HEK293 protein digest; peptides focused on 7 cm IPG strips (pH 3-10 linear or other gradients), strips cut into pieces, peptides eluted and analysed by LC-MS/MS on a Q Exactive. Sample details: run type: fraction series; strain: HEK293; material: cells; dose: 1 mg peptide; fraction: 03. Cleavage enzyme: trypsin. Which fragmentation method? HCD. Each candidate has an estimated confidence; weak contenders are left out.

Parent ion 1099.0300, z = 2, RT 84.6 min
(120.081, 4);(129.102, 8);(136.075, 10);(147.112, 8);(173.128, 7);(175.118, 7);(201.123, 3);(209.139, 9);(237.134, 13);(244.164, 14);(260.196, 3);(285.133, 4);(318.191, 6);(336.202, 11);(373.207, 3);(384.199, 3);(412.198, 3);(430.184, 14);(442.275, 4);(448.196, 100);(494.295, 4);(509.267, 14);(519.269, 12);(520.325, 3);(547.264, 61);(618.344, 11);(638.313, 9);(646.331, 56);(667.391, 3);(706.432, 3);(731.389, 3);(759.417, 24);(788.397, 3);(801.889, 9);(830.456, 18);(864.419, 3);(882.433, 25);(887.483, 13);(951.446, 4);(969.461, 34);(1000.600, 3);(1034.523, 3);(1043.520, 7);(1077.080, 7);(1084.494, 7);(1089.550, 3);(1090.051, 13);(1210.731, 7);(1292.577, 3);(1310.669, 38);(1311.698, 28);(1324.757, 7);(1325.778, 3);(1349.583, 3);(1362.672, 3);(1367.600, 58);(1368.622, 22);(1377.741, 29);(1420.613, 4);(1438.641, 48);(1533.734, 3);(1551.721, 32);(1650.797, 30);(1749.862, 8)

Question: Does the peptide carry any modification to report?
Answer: Yes. Modification list: deamidation on Q10.

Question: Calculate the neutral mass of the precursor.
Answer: 2196.045 Da. Working: subtract the proton mass 1.00728 from the m/z, then multiply by 2.

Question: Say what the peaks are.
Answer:
- y1 +K, 147.112
- y5, 509.267
- y6 +E, 638.313
- y8 +PF, 882.433
- y9 +S, 969.461
- y10 +D, 1084.494
- y13 +GPQ[Deamidated], 1367.600
- y14 +A, 1438.641
- y15 +I, 1551.721
- y16 +V, 1650.797
- y17 +V, 1749.862
- b3 +YFH, 448.196
- b4 +V, 547.264
- b5 +V, 646.331
- b6 +I, 759.417
- b7 +A, 830.456
- b8 +G, 887.483
- y1-H2O, 129.102
- y8-H2O, 864.419
- y9-H2O, 951.446
- y12-H2O, 1292.577
- y13-H2O, 1349.583
- b3-H2O, 430.184
- a4, 519.269
- internal-HV-CO, 209.139
- internal-HV, 237.134
- internal-FH, 285.133
- internal-HVV, 336.202
- internal-FHV, 384.199
- F immonium, 120.081
- Y immonium, 136.075

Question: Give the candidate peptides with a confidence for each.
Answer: YFHVVIAGPQ[Deamidated]DSPFEGGTFK, probability 99%